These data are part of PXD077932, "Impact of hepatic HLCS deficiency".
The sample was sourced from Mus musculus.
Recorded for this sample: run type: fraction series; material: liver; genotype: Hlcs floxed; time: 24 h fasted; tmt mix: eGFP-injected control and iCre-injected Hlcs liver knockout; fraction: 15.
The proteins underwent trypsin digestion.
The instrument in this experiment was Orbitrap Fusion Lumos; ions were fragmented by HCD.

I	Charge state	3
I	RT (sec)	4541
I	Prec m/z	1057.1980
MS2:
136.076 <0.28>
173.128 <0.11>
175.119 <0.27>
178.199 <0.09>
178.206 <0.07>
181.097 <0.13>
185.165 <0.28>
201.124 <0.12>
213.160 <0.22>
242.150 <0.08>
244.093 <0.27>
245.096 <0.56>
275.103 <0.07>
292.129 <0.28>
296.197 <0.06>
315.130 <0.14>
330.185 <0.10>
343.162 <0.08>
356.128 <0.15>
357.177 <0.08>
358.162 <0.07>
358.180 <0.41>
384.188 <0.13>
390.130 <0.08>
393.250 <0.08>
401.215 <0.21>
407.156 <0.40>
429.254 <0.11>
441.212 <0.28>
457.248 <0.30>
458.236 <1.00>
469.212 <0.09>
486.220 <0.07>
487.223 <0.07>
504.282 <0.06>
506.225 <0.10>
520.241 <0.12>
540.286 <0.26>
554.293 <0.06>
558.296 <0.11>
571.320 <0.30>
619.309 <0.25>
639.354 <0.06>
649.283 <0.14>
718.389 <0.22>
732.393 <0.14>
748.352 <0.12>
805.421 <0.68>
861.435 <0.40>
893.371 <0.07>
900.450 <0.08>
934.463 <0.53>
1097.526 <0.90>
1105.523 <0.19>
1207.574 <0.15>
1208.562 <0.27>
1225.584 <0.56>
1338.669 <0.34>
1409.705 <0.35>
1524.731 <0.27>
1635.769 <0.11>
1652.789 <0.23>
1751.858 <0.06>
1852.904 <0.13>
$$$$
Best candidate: IVYQDIEPM[+15.9949]IVTVQDALQYESFIGPER (prob. 95%)
Chemical formula: C143H221N33O46S; Monoisotopic mass: 3168.5689 Da; Precursor error: +1.0 ppm; Intensity explained: 87%; Cleavages seen: 21 of 26; Observed mass: 3168.572 Da; Residues whose order the peaks leave open: I1-V2, Y3-Q4, P8-M9, I10-V11, P25-E26
Ion assignments: 136.076 (immonium Y), 173.128 (internal-VT-CO), 175.119 (y1), 185.165 (a2), 201.124 (internal-VT), 213.160 (b2), 242.150 (internal-LQ), 244.093 (internal-QD), 245.096 (internal-PM[+15.9949]), 292.129 (internal-YQ), 315.130 (internal-QDA), 343.162 (internal-VQD), 357.177 (internal-QDI), 358.162 (internal-DIE), 358.180 (internal-PM[+15.9949]I), 384.188 (y3-NH3), 401.215 (y3), 407.156 (internal-YQD), 441.212 (y4-NH3), 457.248 (internal-PM[+15.9949]IV), 458.236 (y4), 486.220 (internal-QDIE), 487.223 (internal-IEPM[+15.9949]), 504.282 (b4), 506.225 (internal-VYQD), 520.241 (internal-YQDI), 554.293 (y5-NH3), 558.296 (internal-PM[+15.9949]IVT), 571.320 (y5), 619.309 (b5), 718.389 (y6), 732.393 (b6), 805.421 (y7), 861.435 (b7), 934.463 (y8), 1097.526 (y9), 1105.523 (b9), 1207.574 (y10-H2O), 1208.562 (y10-NH3), 1225.584 (y10), 1338.669 (y11), 1409.705 (y12), 1524.731 (y13), 1635.769 (y14-NH3), 1652.789 (y14), 1751.858 (y15), 1852.904 (y16)